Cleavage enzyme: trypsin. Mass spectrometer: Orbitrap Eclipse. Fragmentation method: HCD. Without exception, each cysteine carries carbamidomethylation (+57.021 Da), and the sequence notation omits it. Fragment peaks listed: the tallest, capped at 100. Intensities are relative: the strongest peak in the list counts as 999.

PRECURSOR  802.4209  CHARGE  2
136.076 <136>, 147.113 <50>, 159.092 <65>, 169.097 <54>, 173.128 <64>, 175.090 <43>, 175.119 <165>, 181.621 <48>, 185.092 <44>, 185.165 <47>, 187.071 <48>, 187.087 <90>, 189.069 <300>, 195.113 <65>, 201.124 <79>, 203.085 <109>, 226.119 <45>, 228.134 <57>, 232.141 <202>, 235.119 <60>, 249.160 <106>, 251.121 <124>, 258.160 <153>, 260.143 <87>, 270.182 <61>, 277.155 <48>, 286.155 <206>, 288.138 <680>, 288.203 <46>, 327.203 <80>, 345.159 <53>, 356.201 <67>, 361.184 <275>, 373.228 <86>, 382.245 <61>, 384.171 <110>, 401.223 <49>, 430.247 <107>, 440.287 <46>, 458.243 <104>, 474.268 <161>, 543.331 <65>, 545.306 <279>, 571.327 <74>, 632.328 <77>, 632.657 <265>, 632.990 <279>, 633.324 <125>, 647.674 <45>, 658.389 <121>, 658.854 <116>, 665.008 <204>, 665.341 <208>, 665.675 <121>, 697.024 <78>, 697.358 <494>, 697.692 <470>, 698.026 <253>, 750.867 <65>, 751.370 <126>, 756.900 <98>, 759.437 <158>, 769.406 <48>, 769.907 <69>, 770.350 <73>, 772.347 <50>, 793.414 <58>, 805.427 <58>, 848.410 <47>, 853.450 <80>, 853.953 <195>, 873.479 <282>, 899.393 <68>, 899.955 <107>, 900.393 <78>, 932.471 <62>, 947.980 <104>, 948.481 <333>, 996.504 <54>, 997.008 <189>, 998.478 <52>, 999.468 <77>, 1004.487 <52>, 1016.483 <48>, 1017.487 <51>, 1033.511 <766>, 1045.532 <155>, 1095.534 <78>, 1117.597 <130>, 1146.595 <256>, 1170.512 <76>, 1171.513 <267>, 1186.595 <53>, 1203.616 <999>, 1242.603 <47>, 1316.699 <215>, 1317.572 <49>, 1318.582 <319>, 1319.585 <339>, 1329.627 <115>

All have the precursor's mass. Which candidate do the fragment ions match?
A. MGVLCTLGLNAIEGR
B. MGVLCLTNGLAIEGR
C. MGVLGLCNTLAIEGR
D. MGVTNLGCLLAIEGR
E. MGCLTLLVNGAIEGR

Answer: C, MGVLGLCNTLAIEGR. Count of matched b and y ions: 11 for A, 12 for B, 18 for C, 10 for D and 6 for E.

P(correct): 0.99
Annotation: y1 (175.119), y2 (232.141), y3 (361.184), y4 (474.268), y5 (545.306), y6 (658.389), y7 (759.437), y8 (873.479), y9 (1033.511), y10 (1146.595), y11 (1203.616), y12 (1316.699), y12 2+ (658.854), b2 (189.069), b3 (288.138), b4 (401.223), b5 (458.243), b6 (571.327), y9-NH3 (1016.483), y11-NH3 (1186.595), a3 (260.143), a4 (373.228), a5 (430.247), a6 (543.331), parent-H2O 2+ (793.414), internal GVL (270.182), internal GVLG (327.203), y9-NH3 13C (1017.487)